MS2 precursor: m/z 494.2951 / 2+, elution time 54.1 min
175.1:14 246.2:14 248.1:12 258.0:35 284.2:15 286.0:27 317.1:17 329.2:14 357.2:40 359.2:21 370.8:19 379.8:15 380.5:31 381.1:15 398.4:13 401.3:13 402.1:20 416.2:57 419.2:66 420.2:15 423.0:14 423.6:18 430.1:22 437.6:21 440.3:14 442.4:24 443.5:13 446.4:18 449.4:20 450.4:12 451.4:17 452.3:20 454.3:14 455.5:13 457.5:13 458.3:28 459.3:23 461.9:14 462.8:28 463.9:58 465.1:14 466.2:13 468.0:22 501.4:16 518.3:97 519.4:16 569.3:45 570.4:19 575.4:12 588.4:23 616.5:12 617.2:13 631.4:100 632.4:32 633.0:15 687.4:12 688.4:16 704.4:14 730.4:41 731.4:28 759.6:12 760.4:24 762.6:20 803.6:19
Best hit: AGEVLVK(+43.01)TK
Confidence: good
PTMs: carbamylation on K7; Elemental formula: C43H78N12O14; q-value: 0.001; Measured neutral mass: 986.576 Da; Order not fixed by the main ion series: A1-E3, T8-K9
Peak identities:
248.1,y2
258.0,b3
357.2,b4
401.3,y3-H2O
419.2,y3
420.2,y3 isotope
518.3,y4
519.4,y4 isotope
569.3,b6
570.4,b6 isotope
631.4,y5
632.4,y5 isotope
730.4,y6

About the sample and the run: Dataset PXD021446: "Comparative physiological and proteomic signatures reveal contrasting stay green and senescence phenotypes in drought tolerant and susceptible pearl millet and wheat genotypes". The study covers Triticum aestivum and [Pennisetum] glaucum subsp. monodii. Recorded for this sample: extract: total protein, SDS-PAGE pre-fractionated, in-gel tryptic digest. Enzymatic digestion was performed using trypsin. The spectra come from LTQ Orbitrap Elite, and fragmentation was by CID. Expect fragment mass errors of up to 0.5 m/z.